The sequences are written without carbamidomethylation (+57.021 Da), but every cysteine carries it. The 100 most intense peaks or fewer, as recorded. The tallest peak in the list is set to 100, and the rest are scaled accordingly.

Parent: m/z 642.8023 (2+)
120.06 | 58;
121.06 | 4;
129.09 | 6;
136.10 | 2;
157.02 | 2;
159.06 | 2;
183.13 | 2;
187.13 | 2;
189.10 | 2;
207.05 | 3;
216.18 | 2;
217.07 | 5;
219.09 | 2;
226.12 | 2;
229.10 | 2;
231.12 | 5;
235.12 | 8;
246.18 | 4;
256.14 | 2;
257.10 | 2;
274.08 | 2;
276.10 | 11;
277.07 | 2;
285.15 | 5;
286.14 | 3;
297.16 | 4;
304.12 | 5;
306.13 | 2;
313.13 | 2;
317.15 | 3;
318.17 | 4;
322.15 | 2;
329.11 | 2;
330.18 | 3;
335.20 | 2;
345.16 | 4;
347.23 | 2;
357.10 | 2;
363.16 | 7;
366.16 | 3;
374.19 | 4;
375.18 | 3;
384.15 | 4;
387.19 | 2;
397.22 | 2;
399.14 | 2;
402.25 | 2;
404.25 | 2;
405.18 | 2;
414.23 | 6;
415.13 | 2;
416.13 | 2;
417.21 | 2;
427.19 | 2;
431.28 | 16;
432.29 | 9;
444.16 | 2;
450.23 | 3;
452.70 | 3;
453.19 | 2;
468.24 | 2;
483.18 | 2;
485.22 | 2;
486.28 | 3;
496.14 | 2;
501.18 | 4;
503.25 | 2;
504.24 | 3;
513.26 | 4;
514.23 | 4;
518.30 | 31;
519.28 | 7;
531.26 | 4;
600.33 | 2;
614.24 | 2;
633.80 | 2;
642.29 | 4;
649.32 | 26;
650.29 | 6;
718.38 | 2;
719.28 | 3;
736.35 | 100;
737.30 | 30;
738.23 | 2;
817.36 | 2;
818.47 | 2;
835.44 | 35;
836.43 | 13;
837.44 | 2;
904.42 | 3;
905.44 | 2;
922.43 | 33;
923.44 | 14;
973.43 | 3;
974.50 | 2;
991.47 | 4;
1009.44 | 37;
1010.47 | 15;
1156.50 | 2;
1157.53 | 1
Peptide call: GAFSSVSMSGGAGR(me) (0.90)
PTMs: methylation on R14 | Precursor mass error: -2.2 ppm | Cleavages seen: 12 of 13 | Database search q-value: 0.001 | Source protein: Keratin, type II cytoskeletal 4 (KRT4, P19013) | Neutral mass: 1283.590 Da
Assigned peaks:
  120.06 immonium F
  129.09 b2
  189.10 y1
  229.10 y2-NH3
  246.18 y2
  276.10 b3
  317.15 y3
  345.16 b4-H2O
  363.16 b4
  374.19 y4
  414.23 y5-NH3
  415.13 y5-NH3 iso1
  431.28 y5
  450.23 b5
  518.30 y6
  519.28 y6 iso1
  531.26 b6-H2O
  633.80 precursor-H2O++
  649.32 y7
  650.29 y7 iso1
  718.38 y8-H2O
  719.28 y8-NH3
  736.35 y8
  737.30 y8 iso1
  817.36 y9-H2O
  835.44 y9
  836.43 y9 iso1
  904.42 y10-H2O
  922.43 y10
  923.44 y10 iso1
  991.47 y11-H2O
  1009.44 y11
  1010.47 y11 iso1
  1156.50 y12
  1157.53 y12 iso1

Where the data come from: Sampled organism(s): Homo sapiens. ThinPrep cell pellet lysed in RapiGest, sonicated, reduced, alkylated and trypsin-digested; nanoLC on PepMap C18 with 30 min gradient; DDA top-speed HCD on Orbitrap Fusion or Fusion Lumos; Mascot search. Experimental condition: material: cervical cytology cells (ThinPrep liquid-based sample); method: Orbitrap Fusion, DDA. Protease for the digest: trypsin. Low-resolution MS/MS; allow 0.5 m/z on fragment masses.